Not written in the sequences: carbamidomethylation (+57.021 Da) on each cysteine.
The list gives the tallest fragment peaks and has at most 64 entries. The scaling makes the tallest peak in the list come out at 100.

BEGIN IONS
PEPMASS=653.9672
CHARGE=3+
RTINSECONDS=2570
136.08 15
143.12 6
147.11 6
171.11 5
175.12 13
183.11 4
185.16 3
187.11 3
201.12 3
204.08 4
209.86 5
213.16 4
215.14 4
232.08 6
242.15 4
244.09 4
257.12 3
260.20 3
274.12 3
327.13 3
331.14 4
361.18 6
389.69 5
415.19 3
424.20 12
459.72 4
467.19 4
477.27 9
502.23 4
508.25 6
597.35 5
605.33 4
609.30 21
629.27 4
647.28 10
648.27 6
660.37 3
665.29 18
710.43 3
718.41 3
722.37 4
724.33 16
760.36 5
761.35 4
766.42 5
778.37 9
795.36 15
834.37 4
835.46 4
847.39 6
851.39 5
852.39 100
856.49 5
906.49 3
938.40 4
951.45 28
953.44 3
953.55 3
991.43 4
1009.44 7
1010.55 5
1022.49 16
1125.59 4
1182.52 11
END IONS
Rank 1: QGASTGYICAVGADTFGER
Estimated probability: 0.99
Theoretical neutral mass: 1958.8792 Da | Precursor error: +0.3 ppm | Cleavages seen: 13 of 18 | Protein match: 2-Keto-3-deoxygluconate kinase (kdgK, Q0K1X2) | Protein positions: 43-61 | Organism: Cupriavidus necator | Order not fixed by the main ion series: Q1-A3, S4-G6, G17-E18
Peak identities: 852.39 [y8]; 951.45 [y9]; 609.30 [y5]; 665.29 [b7]; 1022.49 [y10]; 724.33 [y6]; 136.08 [Imm-Y]; 795.36 [y7]; 175.12 [y1]; 1182.52 [y11]; 647.28 [b7-18]; 778.37 [b8]; 1009.44 [b10]; 508.25 [y4]; 232.08 [int(CA)]; 361.18 [y3]; 648.27 [b7-17]; 143.12 [int(AV-28)]; 760.36 [b8-18]; 171.11 [int(AV)]; 991.43 [b10-18]; 761.35 [b8-17]; 331.14 [int(CAV)]; 834.37 [y8-18]; 244.09 [int(GAD)]; 502.23 [b6]; 204.08 [int(CA-28)]; 938.40 [b9]; 274.12 [int(IC)]; 327.13 [b4-17]; 257.12 [b3]

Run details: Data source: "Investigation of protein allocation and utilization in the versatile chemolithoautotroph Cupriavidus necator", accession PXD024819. The sample comes from Cupriavidus necator H16. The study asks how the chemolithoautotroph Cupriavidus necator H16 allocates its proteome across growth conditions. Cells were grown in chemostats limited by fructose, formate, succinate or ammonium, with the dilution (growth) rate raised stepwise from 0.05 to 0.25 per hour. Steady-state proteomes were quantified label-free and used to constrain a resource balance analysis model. The sample: strain: H16 (DSM 428); genome: GCA_000009285.2; material: whole cells; setting: chemostat steady state; medium: minimal medium, ammonium limitation (fructose carbon source); dilution rate: 0.20 per hour. Cleavage enzyme: trypsin. The fragmentation method was HCD, and the measurements were made on Q Exactive HF.